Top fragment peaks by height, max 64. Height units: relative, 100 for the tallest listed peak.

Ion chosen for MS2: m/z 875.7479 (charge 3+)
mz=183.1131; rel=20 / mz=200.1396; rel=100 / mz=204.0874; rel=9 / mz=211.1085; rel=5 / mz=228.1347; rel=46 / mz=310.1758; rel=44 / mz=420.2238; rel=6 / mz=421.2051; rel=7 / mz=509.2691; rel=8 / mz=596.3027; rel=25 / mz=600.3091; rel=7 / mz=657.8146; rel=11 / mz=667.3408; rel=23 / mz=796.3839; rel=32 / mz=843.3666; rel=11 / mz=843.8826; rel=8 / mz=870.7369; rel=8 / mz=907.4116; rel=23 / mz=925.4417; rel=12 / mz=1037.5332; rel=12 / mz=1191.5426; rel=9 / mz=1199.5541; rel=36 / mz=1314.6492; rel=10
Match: NLSEENRDKLDNC[Carbamidomethyl]LQEASAQYK (90%)
PTMs: carbamidomethylation on C13
Theoretical neutral mass: 2624.2137 Da
Protein match: GH3 domain-containing protein (Ghdc, Q99J23)
Location: 451-472
Measured neutral mass: 2624.222 Da
Stretches of unproven order: N1-L2, S3-L10, N12-C13, L14-Q15, A19-Q20, Y21-K22
Peaks accounted for:
200.1396: a2
211.1085: b2-NH3
228.1347: b2
310.1758: y2
420.2238: y3-H2O
421.2051: y3-NH3
509.2691: y4
596.3027: y5
600.3091: b10^2+
657.8146: b11^2+
667.3408: y6
796.3839: y7
907.4116: y8-NH3
1037.5332: y9
1199.5541: y20^2+
1314.6492: b11

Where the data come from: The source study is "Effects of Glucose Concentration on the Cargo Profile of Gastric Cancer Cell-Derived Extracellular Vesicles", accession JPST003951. The sample analysed here came from Mus musculus. Experimental condition: strain: GAN-KP gastric cancer cells; material: extracellular vesicles from conditioned medium. Digestion was done with trypsin. Data were collected on Q Exactive.